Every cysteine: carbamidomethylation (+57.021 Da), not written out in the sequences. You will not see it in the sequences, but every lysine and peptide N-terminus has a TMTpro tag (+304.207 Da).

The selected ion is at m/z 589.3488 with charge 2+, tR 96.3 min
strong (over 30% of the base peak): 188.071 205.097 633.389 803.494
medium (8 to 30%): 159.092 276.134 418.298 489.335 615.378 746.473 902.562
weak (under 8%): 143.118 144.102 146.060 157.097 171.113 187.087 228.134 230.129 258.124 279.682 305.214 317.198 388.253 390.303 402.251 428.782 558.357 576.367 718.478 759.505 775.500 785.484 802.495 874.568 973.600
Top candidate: IASGLGVAW
Confidence in the match: almost certain
Not ruled out: none in contention
Modifications: only the fixed ones
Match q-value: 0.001
Measured neutral mass: 1176.683 Da
Termini: one end was not made by the enzyme
Residues the ladder does not order: none
Marked peaks: 803.49 b6, 633.39 b4, 205.10 y1, 746.47 b5, 276.13 y2, 418.30 b1, 902.56 b7, 489.34 b2, 615.38 b4-H2O, 159.09 Imm-W, 874.57 a7, 576.37 b3, 718.48 a5, 390.30 a1, 973.60 b8, 305.21 tag ion, 157.10 GV internal, 785.48 b6-H2O, 775.50 a6, 258.12 y2-H2O, 143.12 GL-CO internal, 558.36 b3-H2O, 228.13 GLG internal, 171.11 GL internal, 187.09 y1-H2O

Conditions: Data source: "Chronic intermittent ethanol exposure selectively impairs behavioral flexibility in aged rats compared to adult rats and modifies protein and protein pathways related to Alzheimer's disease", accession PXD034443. Taxonomy: Rattus norvegicus. Experimental condition: material: hippocampus; time: young adult (8 weeks old at start); tmt mix: ethanol gavage and water gavage rats; fraction: 13. The digestion used trypsin. The measurements were made on Q Exactive HF.